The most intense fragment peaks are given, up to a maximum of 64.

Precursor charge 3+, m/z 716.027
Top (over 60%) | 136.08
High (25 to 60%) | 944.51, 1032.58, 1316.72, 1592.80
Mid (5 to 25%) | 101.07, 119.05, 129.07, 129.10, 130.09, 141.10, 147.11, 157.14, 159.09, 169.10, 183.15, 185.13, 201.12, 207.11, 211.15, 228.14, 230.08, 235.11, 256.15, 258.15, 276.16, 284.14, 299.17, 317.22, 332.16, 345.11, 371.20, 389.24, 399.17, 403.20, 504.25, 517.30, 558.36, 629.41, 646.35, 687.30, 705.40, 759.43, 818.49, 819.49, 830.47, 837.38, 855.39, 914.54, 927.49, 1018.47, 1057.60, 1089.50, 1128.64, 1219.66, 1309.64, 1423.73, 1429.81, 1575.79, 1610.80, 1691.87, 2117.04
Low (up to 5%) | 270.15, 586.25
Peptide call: GANDDITPAYALNALEQIEK (very high)
Modifications: none
Elemental formula: C93H148N24O34
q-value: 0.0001
Protein: Ribokinase (rbsK, P36945)
Taxon: Bacillus subtilis
Stretches of unproven order: G1-A2, N3-I6, P8-A9
Peak assignments: 101.07: a2, 129.07: b2, 129.10: y1-H2O, 130.09: y1-NH3, 136.08: immonium Y, 141.10: internal-PA-CO, 147.11: y1, 157.14: internal-AL-CO, 169.10: internal-PA, 185.13: internal-AL, 207.11: internal-AY-CO, 228.14: internal-LN, 230.08: internal-ND, 235.11: internal-AY, 258.15: y2-H2O, 270.15: internal-TPA, 276.16: y2, 299.17: internal-ALN, 332.16: internal-PAY, 345.11: internal-NDD, 371.20: internal-LEQ, 389.24: y3, 403.20: internal-PAYA, 517.30: y4, 586.25: b6, 646.35: y5, 687.30: b7, 759.43: y6, 830.47: y7, 837.38: b9-H2O, 855.39: b9, 927.49: y8-NH3, 944.51: y8, 1018.47: b10, 1057.60: y9, 1089.50: b11, 1128.64: y10

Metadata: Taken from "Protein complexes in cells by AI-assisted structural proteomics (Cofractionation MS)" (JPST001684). The sample material stems from Bacillus subtilis subsp. subtilis str. 168. The digesting enzyme was trypsin. Instrument | Q Exactive.